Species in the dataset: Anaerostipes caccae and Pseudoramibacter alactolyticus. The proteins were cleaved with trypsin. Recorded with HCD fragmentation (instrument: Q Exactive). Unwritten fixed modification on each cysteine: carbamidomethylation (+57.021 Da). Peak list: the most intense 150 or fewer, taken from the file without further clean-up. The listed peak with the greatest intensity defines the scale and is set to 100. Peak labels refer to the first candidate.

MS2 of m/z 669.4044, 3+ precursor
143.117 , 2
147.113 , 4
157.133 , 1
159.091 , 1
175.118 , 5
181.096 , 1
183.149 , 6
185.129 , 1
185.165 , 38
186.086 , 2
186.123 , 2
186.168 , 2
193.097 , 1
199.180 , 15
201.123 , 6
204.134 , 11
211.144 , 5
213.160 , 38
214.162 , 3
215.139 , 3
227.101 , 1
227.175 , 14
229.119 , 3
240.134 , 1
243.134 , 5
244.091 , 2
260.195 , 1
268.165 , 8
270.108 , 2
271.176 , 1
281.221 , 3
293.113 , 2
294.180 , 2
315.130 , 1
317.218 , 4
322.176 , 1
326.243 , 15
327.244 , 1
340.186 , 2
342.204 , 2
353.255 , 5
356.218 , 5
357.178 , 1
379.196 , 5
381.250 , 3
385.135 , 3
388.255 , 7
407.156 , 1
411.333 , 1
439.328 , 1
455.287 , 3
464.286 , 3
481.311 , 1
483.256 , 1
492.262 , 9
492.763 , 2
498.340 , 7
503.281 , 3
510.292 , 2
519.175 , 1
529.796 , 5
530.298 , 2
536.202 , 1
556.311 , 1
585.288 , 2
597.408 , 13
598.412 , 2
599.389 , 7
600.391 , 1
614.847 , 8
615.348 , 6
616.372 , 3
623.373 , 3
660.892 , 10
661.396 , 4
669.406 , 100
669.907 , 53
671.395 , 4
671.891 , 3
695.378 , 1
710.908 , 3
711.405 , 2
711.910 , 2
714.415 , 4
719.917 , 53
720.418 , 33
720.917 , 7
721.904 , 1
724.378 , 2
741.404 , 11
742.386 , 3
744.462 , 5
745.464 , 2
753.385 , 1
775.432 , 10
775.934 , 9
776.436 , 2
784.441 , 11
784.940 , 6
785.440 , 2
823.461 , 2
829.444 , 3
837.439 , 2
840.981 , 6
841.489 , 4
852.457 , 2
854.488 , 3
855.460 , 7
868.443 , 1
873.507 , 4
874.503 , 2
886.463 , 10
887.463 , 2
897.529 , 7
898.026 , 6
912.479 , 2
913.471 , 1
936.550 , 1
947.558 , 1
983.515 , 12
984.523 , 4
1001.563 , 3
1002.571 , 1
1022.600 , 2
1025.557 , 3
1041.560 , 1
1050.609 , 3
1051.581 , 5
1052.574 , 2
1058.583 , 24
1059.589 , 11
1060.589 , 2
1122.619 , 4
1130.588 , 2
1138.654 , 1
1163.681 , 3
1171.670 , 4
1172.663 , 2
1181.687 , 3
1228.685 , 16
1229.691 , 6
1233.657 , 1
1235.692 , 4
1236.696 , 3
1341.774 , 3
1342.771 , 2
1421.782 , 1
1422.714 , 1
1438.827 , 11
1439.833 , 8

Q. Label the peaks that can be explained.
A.
147.113	y(1)
204.134	y(2)
317.218	y(3)
388.255	y(4)
503.281	y(5)
616.372	y(6)
744.462	y(7)
873.507	y(8)
1001.563	y(9)
1058.583	y(10)
529.796	y(10)^2+
1171.670	y(11)
1228.685	y(12)
614.847	y(12)^2+
1341.774	y(13)
671.395	y(13)^2+
1438.827	y(14)
719.917	y(14)^2+
784.441	y(15)^2+
840.981	y(16)^2+
897.529	y(17)^2+
213.160	b(2)
326.243	b(3)
439.328	b(4)
186.123	y(2)-18
1041.560	y(10)-17
710.908	y(14)-18^2+
775.432	y(15)-18^2+
185.165	a(2)
411.333	a(4)
669.406	parent^3+
157.133	int AL-28
183.149	int PL-28
185.129	int AL
186.086	int GQ
199.180	int LL-28
201.123	int LD-28
211.144	int PL
215.139	int LE-28
227.101	int EP
227.175	int LL
229.119	int LD
243.134	int LE
268.165	int PLG
315.130	int GQE
322.176	int LEP-18
340.186	int LEP
356.218	int LLE
357.178	int DALG
381.250	int PLGI
455.287	int VLLE
186.168	a(2) 13C
214.162	b(2) 13C
327.244	b(3) 13C
530.298	y(10)^2+ 13C
615.348	y(12)^2+ 13C
671.891	y(13)^2+ 13C
711.405	y(14)-18^2+ 13C
711.910	y(14)-18^2+ 13C2
720.418	y(14)^2+ 13C
720.917	y(14)^2+ 13C2
745.464	y(7) 13C
775.934	y(15)-18^2+ 13C
776.436	y(15)-18^2+ 13C2
784.940	y(15)^2+ 13C
785.440	y(15)^2+ 13C2
841.489	y(16)^2+ 13C
874.503	y(8) 13C
898.026	y(17)^2+ 13C
1002.571	y(9) 13C
1059.589	y(10) 13C
1060.589	y(10) 13C2
1172.663	y(11) 13C
1229.691	y(12) 13C
1342.771	y(13) 13C
1439.833	y(14) 13C

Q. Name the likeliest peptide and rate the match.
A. IVLLEPLGIGQEKLDALGK
Estimated confidence: 99%
Next best: none found

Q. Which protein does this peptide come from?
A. 4-phosphoerythronate dehydrogenase (pdxB, E6MDT0, Pseudoramibacter alactolyticus), residues 3 to 21.

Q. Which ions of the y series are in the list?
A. y1, y2, y3, y4, y5, y6, y7, y8, y9, y10, y11, y12, y13, y14, y15, y16 and y17.

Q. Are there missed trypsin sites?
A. 1 missed, following K13.